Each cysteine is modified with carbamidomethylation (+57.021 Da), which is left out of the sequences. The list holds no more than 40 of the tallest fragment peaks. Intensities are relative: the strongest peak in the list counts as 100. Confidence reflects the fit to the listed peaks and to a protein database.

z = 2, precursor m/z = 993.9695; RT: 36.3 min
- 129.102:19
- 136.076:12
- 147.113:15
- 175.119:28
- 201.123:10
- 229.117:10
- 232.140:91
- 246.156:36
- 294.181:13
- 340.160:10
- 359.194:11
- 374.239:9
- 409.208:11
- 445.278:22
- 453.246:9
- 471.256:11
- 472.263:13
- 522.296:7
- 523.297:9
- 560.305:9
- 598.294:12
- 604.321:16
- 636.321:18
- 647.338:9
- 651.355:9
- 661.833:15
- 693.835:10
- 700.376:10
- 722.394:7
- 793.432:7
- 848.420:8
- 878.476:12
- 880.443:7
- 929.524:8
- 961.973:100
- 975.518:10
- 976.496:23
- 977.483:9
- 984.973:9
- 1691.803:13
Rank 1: VETVGDDISWMRPGPDGR (confidence 0.90)
Chemical formula: C84H131N25O29S
Mass error: -1.0 ppm
Bond coverage: 6 of 17
Measured neutral mass: 1985.924 Da
Matched peaks:
175.119  y1
232.140  y2
598.294  y6
636.321  y11 2+
693.835  y12 2+
229.117  b2
201.123  a2
984.973  precursor-H2O 2+

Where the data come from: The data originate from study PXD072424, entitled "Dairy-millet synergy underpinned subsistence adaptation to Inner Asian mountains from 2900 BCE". Recorded for this sample: organism: Homo sapiens; material: dental calculus; extract: EDTA demineralization, FASP tryptic digest. Proteins were digested with trypsin. Which instrument? Q Exactive HF.